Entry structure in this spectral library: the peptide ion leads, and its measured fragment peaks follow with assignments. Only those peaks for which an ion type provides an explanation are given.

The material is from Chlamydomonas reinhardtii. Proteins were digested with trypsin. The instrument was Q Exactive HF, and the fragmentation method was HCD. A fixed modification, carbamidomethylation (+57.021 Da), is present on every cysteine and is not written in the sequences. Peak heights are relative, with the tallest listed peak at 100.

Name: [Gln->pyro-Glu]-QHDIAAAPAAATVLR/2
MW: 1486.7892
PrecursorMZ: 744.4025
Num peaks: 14
110.072 58 immonium H
158.093 18 y1-NH3
175.119 93 y1
214.119 16 int AAA
221.103 31 a2
240.135 14 int AAP
249.098 53 b2
364.124 100 b3
449.214 38 a4
477.211 27 b4
798.476 39 y8
869.519 23 y9
940.558 33 y10
1011.587 24 y11
Confidence in the match: 99%

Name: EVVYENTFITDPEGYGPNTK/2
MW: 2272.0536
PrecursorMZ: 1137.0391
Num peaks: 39
198.088 8 int NT-H2O
201.123 79 a2
211.107 18 b2-H2O
212.103 6 int PN
216.097 25 int NT
227.103 9 int PE
229.118 100 b2
230.149 5 y2-H2O
235.145 26 int VY-CO
244.094 6 int EN
248.161 14 y2
263.139 18 int VY
265.118 18 int YE-CO
269.124 9 int GPN
284.125 29 int PEG
293.113 34 int YE
310.176 13 b3-H2O
313.150 10 int PNT
328.187 31 b3
344.191 5 y3-H2O
362.204 5 y3
392.181 12 int VYE
407.155 7 int YEN
441.248 6 y4-H2O
442.231 9 y4-NH3
447.189 8 int PEGY
459.256 48 y4
473.239 6 b4-H2O
491.247 5 b4
498.268 12 y5-H2O
499.256 11 y5-NH3
516.279 76 y5
679.341 15 y6
736.361 40 y7
944.444 14 y9-H2O
962.460 87 y9
1077.482 9 y10
1178.535 18 y11
1291.623 7 y12
Confidence in the match: 99%

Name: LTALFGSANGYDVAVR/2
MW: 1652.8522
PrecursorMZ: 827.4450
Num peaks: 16
120.081 39 immonium F
136.075 18 immonium Y
157.133 6 int AL-CO
158.092 12 y1-NH3
159.076 6 int SA
175.119 100 y1
185.128 7 int AL
197.128 33 b2-H2O
215.138 5 b2
268.165 22 b3-H2O
286.175 7 b3
345.228 6 y3
444.291 8 y4
964.475 6 y9
1108.535 12 y11
1255.595 15 y12
Confidence in the match: 90%

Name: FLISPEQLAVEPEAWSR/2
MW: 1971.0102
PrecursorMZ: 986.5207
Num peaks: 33
157.098 10 int SP-CO
158.092 12 y1-NH3
171.113 21 int AV
175.119 80 y1
185.092 17 int SP
199.108 22 int PE-CO
201.088 10 int EA
201.124 22 int IS
227.103 52 int PE
229.118 16 int VE
233.165 100 a2
242.150 14 int QL
245.126 13 y2-NH3
258.107 11 int EQ
261.160 75 b2
274.121 9 int WS
296.127 8 int SPE-H2O
298.140 15 int PEA
298.177 6 int ISP
314.137 8 int SPE
355.161 43 int PEQ
519.268 35 y4
539.285 19 int PEQLA
728.349 12 y6-NH3
745.362 72 y6
857.389 11 y7-NH3
874.409 30 y7
973.476 26 y8
1044.510 44 y9
1157.603 18 y10
1268.629 10 y11-NH3
1511.743 34 y13
1598.795 16 y14
Confidence in the match: 99%

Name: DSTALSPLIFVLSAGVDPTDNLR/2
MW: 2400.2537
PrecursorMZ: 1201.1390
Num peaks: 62
171.113 2 int PT-CO
173.092 3 int TA
175.119 19 y1
183.149 11 int PL-CO
185.093 3 int SP
185.128 3 int AL
199.108 2 int PT
200.140 2 int NL-CO
201.123 5 int LS
203.066 3 b2
211.144 18 int PL
228.134 2 int NL
233.164 1 int IF-CO
242.113 4 int STA-H2O
247.144 2 int FV
260.124 3 int STA
261.159 2 int IF
268.166 2 int TAL-H2O
272.125 2 int GVD
272.162 3 int ALS
280.165 4 int LSP-H2O
286.103 18 b3-H2O
286.176 2 int TAL
288.203 4 y2
298.176 9 int LSP
304.113 4 b3
314.136 2 int DPT
315.168 2 int SAGV
324.228 11 int PLI
343.161 2 int DNL
357.139 15 b4-H2O
360.229 2 int IFV
375.151 9 b4
385.219 4 y3-NH3
402.246 29 y3
411.262 3 int LSPL
413.201 2 int VDPT
428.176 2 int PTDN
471.296 4 int PLIF
488.233 2 b5
517.275 2 y4
541.260 2 int PTDNL
557.258 3 b6-H2O
570.363 4 int PLIFV
575.267 3 b6
654.316 1 b7-H2O
697.364 3 y6-H2O
698.347 7 y6-NH3
715.373 100 y6
785.416 1 b8
813.377 2 y7-NH3
830.396 4 y7
986.482 8 y9
1057.527 5 y10
1144.561 10 y11
1192.621 2 prec-NH3++
1257.635 9 y12
1356.709 5 y13
1503.774 10 y14
1616.858 3 y15
1826.995 12 y17
1914.048 5 y18
Confidence in the match: 99%